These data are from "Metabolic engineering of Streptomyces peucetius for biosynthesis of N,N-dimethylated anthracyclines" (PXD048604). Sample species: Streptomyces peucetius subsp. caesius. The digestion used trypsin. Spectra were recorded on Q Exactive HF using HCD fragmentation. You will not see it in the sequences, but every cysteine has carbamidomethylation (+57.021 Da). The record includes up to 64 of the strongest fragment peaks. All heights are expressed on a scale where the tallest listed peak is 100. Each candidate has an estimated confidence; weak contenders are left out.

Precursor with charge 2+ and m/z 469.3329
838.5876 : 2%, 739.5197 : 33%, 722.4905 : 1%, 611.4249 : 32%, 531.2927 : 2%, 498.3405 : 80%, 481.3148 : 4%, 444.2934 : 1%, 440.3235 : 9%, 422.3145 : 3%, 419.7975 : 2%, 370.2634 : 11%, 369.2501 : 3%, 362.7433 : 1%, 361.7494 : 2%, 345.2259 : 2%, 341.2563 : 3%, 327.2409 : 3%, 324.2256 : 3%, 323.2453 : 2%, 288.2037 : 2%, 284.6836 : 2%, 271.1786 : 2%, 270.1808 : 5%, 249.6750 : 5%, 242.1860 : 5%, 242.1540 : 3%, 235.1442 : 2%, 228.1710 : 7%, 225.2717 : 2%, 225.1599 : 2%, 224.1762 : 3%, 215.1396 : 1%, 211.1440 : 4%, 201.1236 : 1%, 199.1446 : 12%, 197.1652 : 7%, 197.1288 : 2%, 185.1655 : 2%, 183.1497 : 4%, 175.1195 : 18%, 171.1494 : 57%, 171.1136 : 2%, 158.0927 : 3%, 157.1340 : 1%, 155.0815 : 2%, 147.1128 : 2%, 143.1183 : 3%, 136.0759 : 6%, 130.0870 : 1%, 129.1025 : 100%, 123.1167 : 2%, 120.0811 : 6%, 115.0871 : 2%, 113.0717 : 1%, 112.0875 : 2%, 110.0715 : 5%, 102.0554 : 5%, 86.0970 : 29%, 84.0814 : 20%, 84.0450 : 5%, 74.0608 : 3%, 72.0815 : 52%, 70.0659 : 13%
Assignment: VVKLPLLR
Assignment confidence: firm
Calculated mass: 936.6484 Da | Intensity explained: 69% | Backbone bonds with an ion: 6 of 7 | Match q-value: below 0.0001 | Source protein: NAD(P)H-quinone dehydrogenase (OGH68_23020, A0ABY6IAM4) | Organism: Streptomyces peucetius | Observed mass: 936.651 Da | Order taken from the database: P5-L6
Fragment matches: y1 +R at 175.1195 | y2 +L at 288.2037 | y4 +PL at 498.3405 | y4²⁺ at 249.6750 | y5 +L at 611.4249 | y6 +K at 739.5197 | y6²⁺ at 370.2634 | y7 +V at 838.5876 | y7²⁺ at 419.7975 | b2 +VV at 199.1446 | b3 +K at 327.2409 | b4 +L at 440.3235 | y1-NH3 at 158.0927 | y2-NH3 at 271.1786 | y4-NH3 at 481.3148 | y6-NH3 at 722.4905 | y6-NH3²⁺ at 361.7494 | b4-H2O at 422.3145 | a2 at 171.1494 | internal LP-CO at 183.1497 | internal LP at 211.1440 | internal VK at 228.1710 | internal KL at 242.1860 | internal VKL at 341.2563 | P immonium at 70.0659 | V immonium at 72.0815 | K-NH3 immonium at 84.0814 | L/I immonium at 86.0970 | R-NH3 immonium at 112.0875